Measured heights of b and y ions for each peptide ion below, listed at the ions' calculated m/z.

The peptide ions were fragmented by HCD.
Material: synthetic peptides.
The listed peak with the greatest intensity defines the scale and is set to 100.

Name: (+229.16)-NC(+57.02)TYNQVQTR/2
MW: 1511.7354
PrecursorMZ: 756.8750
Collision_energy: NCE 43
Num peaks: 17
175.119 95 y1
276.167 25 y2
316.180 8 y5++
344.213 71 b1
404.225 28 y3
503.294 21 y4
504.244 39 b2
605.291 100 b3
631.352 16 y5
745.395 23 y6
768.355 65 b4
882.398 75 b5
908.458 20 y7
1009.506 28 y8
1010.456 58 b6
1109.525 11 b7
1169.537 22 y9

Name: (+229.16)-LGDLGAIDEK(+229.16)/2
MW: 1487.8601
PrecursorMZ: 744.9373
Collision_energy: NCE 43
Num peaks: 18
343.254 25 b1
376.276 31 y1
400.276 13 b2
505.318 56 y2
515.303 100 b3
620.345 19 y3
628.387 12 b4
685.408 24 b5
733.429 10 y4
756.445 27 b6
804.466 5 y5
861.488 13 y6
869.529 8 b7
974.572 14 y7
984.556 20 b8
1089.599 2 y8
1113.599 3 b9
1146.620 6 y9

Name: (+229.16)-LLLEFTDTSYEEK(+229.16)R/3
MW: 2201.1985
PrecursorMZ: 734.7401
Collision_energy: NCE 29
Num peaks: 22
175.119 9 y1
266.692 27 y2++
331.213 7 y3++
343.254 18 b1
456.338 14 b2
477.266 2 y5++
520.782 2 y6++
569.422 9 b3
571.306 100 y7++
679.344 2 y9++
698.465 21 b4
752.878 20 y10++
817.399 15 y11++
845.533 6 b5
873.941 22 y12++
930.483 36 y13++
946.581 2 b6
1014.551 13 b13++
1061.608 31 b7
1162.656 2 b8
1541.794 2 b11
1670.836 2 b12

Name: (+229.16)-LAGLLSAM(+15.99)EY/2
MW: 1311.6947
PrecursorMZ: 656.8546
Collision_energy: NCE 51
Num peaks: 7
182.081 15 y1
343.254 29 b1
414.291 29 b2
471.313 100 b3
584.397 85 b4
697.481 20 b5
784.513 9 b6

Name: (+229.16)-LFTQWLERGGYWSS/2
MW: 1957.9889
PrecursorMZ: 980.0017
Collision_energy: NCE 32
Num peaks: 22
193.082 3 y2
343.254 100 b1
379.161 13 y3
490.323 52 b2
591.370 27 b3
652.372 29 b8++
680.882 7 b9++
709.393 12 b10++
719.429 38 b4
790.925 42 b11++
812.369 31 y7
883.964 66 b12++
905.508 30 b5
927.480 60 b13++
941.411 16 y8
1018.592 21 b6
1054.495 16 y9
1147.635 17 b7
1240.575 14 y10
1368.633 10 y11
1469.681 13 y12
1616.749 25 y13

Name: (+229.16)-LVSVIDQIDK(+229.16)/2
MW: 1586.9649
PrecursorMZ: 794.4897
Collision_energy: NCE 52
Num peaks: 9
343.254 100 b1
376.276 31 y1
442.323 36 b2
491.303 6 y2
529.355 34 b3
604.387 1 y3
628.423 5 b4
741.507 1 b5
856.534 3 b6

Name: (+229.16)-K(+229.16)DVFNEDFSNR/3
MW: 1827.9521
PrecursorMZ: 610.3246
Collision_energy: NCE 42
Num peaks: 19
175.119 31 y1
289.162 4 y2
294.218 7 b1++
351.731 100 b2++
376.194 6 y3
401.265 15 b3++
474.800 7 b4++
523.262 33 y4
531.821 10 b5++
587.428 2 b1
596.342 4 b6++
638.289 5 y5
653.856 18 b7++
702.455 4 b2
767.332 2 y6
881.375 3 y7
1028.443 3 y8
1127.512 5 y9
1242.539 2 y10

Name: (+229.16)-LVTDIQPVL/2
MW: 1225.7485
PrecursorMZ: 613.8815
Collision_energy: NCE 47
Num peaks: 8
231.170 5 y2
328.223 4 y3
343.254 25 b1
442.323 17 b2
543.370 7 b3
658.397 100 b4
771.481 9 b5
899.540 4 b6

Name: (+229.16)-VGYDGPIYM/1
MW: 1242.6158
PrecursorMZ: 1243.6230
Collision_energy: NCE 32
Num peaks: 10
313.122 2 y2
329.239 13 b1
386.260 10 b2
523.258 2 y4
549.323 13 b3
664.350 100 b4
721.372 22 b5
818.425 10 b6
931.509 21 b7
1094.572 15 b8

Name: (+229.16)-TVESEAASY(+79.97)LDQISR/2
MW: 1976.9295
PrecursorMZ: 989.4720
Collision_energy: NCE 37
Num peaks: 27
175.119 29 y1
262.151 20 y2
331.218 57 b1
375.235 11 y3
430.286 30 b2
503.294 100 y4
559.329 41 b3
618.321 8 y5
646.361 14 b4
731.405 5 y6
775.404 31 b5
846.441 25 b6
917.478 26 b7
974.434 4 y7
1004.510 11 b8
1061.466 7 y8
1132.503 8 y9
1203.541 11 y10
1247.539 4 b9
1332.583 3 y11
1360.624 3 b10
1419.615 10 y12
1475.650 11 b11
1548.658 4 y13
1603.709 3 b12
1647.726 5 y14
1803.825 3 b14

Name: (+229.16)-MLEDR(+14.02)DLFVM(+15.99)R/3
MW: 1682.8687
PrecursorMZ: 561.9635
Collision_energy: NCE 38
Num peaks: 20
175.119 98 y1
284.649 2 y4++
322.154 2 y2
361.211 35 b1
421.223 7 y3
444.744 16 b5++
474.295 39 b2
483.763 14 y7++
502.258 87 b6++
558.800 44 b7++
568.291 11 y4
603.337 82 b3
632.334 100 b8++
662.340 3 y10++
681.375 15 y5
681.868 48 b9++
718.364 64 b4
755.386 10 b10++
796.402 4 y6
1263.661 4 b8